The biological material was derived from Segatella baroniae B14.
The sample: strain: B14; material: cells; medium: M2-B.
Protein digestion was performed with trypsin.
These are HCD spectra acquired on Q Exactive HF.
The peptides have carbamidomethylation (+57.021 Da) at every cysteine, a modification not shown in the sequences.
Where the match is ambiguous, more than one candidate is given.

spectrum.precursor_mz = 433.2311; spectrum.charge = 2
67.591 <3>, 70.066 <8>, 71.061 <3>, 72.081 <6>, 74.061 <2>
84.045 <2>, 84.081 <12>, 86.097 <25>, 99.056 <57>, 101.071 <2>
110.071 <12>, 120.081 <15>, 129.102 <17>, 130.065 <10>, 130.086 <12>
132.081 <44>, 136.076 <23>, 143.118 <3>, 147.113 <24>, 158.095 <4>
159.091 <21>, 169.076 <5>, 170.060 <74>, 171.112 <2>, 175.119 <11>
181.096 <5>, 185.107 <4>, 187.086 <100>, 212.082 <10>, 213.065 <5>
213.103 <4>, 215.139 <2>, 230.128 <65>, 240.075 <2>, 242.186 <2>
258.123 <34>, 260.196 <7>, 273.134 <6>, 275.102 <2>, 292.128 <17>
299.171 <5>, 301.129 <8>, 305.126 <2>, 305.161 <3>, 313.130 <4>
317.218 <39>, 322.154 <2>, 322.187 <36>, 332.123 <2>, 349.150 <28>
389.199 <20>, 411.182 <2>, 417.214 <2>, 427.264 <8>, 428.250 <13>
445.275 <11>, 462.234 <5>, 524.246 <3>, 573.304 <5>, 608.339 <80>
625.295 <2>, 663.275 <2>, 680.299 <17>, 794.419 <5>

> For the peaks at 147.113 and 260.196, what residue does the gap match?
Measured gap 113.083 versus residue mass 113.084: a match to leucine or isoleucine (L/I).

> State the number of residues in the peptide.
The peptide is 7 residues long.

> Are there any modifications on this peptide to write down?
None to report.

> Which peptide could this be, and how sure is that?
AWYQGLK (0.99)

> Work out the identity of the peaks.
immonium Q-NH3 (84.045), immonium K-NH3 (84.081), immonium L/I (86.097), immonium Q (101.071), y1-H2O+ (129.102), y1-NH3+ (130.086), immonium Y (136.076), y1+ (147.113), immonium W (159.091), a2+ (230.128), y2-H2O+ (242.186), b2+ (258.123), y2+ (260.196), internal-QGL (299.171), y3+ (317.218), internal-YQG (349.150), y6-NH3++ (389.199), y4-H2O+ (427.264), y4-NH3+ (428.250), y4+ (445.275), internal-YQGL (462.234), y5+ (608.339), y6+ (794.419)

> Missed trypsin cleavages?
None were missed.

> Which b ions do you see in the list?
b2.

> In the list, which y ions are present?
y1, y2, y3, y4, y5 and y6.

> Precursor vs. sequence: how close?
The calculated m/z equals 433.2320; accordingly, the error equals -2.0 ppm.